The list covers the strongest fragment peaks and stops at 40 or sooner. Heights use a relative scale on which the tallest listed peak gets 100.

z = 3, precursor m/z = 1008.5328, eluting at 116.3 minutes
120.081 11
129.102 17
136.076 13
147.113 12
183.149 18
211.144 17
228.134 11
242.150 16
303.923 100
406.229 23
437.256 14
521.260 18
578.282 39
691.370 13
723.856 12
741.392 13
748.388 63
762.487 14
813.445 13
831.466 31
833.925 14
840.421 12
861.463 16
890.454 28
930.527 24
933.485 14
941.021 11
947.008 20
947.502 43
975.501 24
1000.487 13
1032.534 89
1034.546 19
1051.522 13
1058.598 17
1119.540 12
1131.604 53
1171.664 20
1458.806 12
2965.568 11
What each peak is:
| m/z | ion |
|---|---|
| 147.113 | y1 |
| 406.229 | y4 |
| 521.260 | y5 |
| 578.282 | y6 |
| 691.370 | y7 |
| 748.388 | y8 |
| 861.463 | y9 |
| 975.501 | y10 |
| 1032.534 | y11 |
| 1131.604 | y12 |
| 211.144 | b2 |
| 762.487 | b7 |
| 741.392 | b14++ |
| 890.454 | b17++ |
| 947.008 | b18++ |
| 129.102 | y1-H2O |
| 947.502 | b9-NH3 |
| 183.149 | a2 |
| 228.134 | int(NL) |
Top hit: LPPNKLVSDDLDSSLANLVGNLGIGN(deam)GTTK
Estimated confidence: 90%
Elemental formula: C130H219N35O47
Calculated mass: 3022.5823 Da
Explained intensity: 57%
Backbone bonds with an ion: 14 of 29
Organism: Mus musculus
Residues the ladder does not order: L1-P2, P3-V7, S8-S14, L15-N17, G27-T29

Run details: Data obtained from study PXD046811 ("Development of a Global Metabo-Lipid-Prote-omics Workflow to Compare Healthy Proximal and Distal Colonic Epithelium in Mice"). Sample species: Mus musculus. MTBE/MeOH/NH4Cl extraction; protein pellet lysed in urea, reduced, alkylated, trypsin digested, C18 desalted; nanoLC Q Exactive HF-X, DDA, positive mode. The sample: genotype: wild type; health: healthy. The digest was prepared with trypsin. Acquisition: HCD on Q Exactive HF-X.